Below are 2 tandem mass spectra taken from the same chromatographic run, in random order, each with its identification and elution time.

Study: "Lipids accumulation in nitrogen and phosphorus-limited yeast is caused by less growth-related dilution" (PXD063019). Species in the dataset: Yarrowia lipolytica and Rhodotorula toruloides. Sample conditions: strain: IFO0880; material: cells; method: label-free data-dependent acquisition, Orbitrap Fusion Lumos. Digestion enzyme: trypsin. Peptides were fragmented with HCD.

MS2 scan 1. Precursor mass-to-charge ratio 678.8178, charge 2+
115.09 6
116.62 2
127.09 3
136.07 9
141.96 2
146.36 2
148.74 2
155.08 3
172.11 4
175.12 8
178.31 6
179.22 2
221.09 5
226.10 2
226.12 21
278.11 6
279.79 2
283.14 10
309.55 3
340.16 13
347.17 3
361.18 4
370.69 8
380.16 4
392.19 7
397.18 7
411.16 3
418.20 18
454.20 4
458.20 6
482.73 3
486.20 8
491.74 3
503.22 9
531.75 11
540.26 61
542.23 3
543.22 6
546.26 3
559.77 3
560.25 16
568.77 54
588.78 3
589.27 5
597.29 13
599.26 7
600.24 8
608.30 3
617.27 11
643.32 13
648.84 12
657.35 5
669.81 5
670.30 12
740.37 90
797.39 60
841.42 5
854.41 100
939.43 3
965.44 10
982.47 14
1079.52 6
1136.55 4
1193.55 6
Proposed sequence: YGGPQGGPPQGGER (secure, 99%)
Identified fragments: 127.09: internal-GP-CO; 136.07: imm. Y; 155.08: internal-GP; 175.12: y1; 221.09: b2; 226.12: internal-PQ; 278.11: b3; 283.14: internal-GPQ; 340.16: internal-GGPQ; 361.18: y3; 370.69: y7^2; 418.20: y4; 482.73: y10-H2O^2; 486.20: b5-NH3; 491.74: y10^2; 503.22: b5; 531.75: y11-NH3^2; 540.26: y11^2; 542.23: b6-H2O; 543.22: b6-NH3; 546.26: y5; 559.77: y12-H2O^2; 560.25: b6; 568.77: y12^2; 589.27: a7; 597.29: y13^2; 599.26: b7-H2O; 600.24: b7-NH3; 617.27: b7; 643.32: y6; 669.81: precursor-H2O^2; 670.30: precursor-NH3^2; 740.37: y7; 797.39: y8; 854.41: y9; 939.43: b10; 965.44: y10-NH3; 982.47: y10; 1079.52: y11; 1136.55: y12
Retention time: 19.3 min

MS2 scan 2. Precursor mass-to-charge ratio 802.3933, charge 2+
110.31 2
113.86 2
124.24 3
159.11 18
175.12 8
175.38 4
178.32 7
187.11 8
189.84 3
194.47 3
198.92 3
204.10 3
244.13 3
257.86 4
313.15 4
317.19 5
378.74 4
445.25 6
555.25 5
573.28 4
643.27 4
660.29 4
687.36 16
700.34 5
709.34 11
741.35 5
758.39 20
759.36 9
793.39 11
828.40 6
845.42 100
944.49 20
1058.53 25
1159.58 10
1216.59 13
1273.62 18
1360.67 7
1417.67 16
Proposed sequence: SVGSGGTNVSANQQAAR (secure, 99%)
Identified fragments: 159.11: a2; 175.12: y1; 187.11: b2; 244.13: b3; 313.15: b4-H2O; 317.19: y3; 445.25: y4; 643.27: b8-NH3; 660.29: b8; 687.36: y6; 700.34: y15-H2O^2; 709.34: y15^2; 741.35: b9-H2O; 758.39: y7; 759.36: b9; 793.39: precursor-H2O^2; 845.42: y8; 944.49: y9; 1058.53: y10; 1159.58: y11; 1216.59: y12; 1273.62: y13; 1360.67: y14; 1417.67: y15
Retention time: 18.9 min